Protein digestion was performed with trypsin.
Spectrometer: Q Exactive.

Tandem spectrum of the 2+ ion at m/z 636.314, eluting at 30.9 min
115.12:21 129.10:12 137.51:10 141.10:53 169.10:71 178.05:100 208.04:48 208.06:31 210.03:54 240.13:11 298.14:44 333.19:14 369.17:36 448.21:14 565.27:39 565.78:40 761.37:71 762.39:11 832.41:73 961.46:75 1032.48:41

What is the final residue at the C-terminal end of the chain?
Arginine, R.

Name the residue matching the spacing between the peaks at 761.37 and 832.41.
Gap of 71.04 observed, consistent with residue mass 71.04 for alanine (A).

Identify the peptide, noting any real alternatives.
AAPAEAAELDSAR
Assignment confidence: 99%
Also possible: n/a

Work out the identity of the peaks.
333.19 y3 +SAR, 448.21 y4 +D, 761.37 y7 +AEL, 832.41 y8 +A, 961.46 y9 +E, 1032.48 y10 +A, 565.27 y11++ +P, 240.13 b3 +AAP, 298.14 internal PAE, 369.17 internal APAE, 565.78 y11++ isotope

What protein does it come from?
SARP family transcriptional regulator (RAM_44750, A0A9R0P721), residues 420 to 432.

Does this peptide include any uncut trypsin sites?
None were missed.

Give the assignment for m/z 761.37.
The peak at m/z 761.37 comes from y7, that is, the last 7 residues (AELDSAR), charge 1+.

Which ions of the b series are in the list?
b3.